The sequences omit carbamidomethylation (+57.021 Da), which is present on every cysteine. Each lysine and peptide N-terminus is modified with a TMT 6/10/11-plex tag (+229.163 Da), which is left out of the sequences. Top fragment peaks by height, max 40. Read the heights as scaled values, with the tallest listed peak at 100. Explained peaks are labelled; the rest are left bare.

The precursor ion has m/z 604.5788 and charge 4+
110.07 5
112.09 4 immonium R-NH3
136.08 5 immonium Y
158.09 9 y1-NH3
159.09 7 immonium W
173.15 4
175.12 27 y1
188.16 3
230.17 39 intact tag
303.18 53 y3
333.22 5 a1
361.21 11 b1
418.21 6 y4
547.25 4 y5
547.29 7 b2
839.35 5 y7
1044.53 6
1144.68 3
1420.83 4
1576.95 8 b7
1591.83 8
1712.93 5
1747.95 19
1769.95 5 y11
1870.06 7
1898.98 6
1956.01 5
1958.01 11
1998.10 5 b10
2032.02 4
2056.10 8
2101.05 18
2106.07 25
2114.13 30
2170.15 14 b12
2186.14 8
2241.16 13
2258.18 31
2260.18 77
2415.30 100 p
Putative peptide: MWVSKKEYEEDGAR (high, 99%)
Formula: C99[13C]12H174N23[15N]3O31S | Monoisotopic mass: 2414.2873 Da | Precursor mass error: -0.5 ppm | Explained intensity: 51% | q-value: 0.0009 | Stretches of unproven order: S4-E7, Y8-E9

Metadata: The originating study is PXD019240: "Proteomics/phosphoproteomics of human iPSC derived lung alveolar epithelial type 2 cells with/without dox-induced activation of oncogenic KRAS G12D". Organism: Homo sapiens. The sample: strain: iPSC line with NKX2-1 GFP and SFTPC tdTomato reporters; material: iPSC-derived alveolar epithelial type 2 cells; genotype: doxycycline-inducible KRAS G12D in AAVS1; extract: whole proteome; tmt mix: doxycycline vs vehicle. Cleaved with trypsin. The spectra were recorded on Q Exactive HF-X. Charge deconvolution was applied to those fragments whose charge was readable.